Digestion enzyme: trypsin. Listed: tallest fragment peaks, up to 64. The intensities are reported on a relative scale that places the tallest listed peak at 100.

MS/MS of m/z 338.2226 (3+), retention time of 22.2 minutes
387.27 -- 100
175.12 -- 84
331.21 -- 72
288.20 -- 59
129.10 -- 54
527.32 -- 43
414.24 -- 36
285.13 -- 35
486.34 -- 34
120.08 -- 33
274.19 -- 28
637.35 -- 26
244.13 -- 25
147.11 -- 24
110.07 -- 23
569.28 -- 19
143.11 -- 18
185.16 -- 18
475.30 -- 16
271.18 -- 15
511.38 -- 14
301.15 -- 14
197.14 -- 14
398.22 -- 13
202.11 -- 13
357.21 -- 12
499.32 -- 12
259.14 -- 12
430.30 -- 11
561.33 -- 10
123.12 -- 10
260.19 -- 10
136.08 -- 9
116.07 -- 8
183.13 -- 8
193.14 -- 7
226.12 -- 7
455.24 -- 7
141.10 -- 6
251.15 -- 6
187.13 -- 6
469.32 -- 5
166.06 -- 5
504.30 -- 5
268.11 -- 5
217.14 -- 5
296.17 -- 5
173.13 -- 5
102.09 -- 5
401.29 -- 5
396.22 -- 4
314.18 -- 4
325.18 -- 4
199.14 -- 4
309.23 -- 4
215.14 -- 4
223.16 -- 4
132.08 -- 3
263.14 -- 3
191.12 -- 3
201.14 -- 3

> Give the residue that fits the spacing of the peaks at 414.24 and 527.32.
A gap of 113.08 fits leucine or isoleucine (L/I), residue mass 113.08.

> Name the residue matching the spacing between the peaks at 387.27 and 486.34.
A difference of 99.07 is observed; it matches valine (V), residue mass 99.07.

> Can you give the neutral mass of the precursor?
The value is 1011.646 Da, the product of (m/z − 1.00728) and 3.

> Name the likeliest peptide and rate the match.
1. KEVGLVVLR	high

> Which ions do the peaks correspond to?
ion	m/z
y3	387.27
y1	175.12
y2	288.20
b5	527.32
b4	414.24
y4	486.34
y2-NH3	271.18
a5	499.32
b4-H2O	396.22

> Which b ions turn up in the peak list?
b4 and b5.

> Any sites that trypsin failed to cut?
It contains 1, located after K1.

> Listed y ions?
y1, y2, y3 and y4.

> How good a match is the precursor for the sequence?
Since the calculated m/z is 338.2220, the error works out to +1.9 ppm.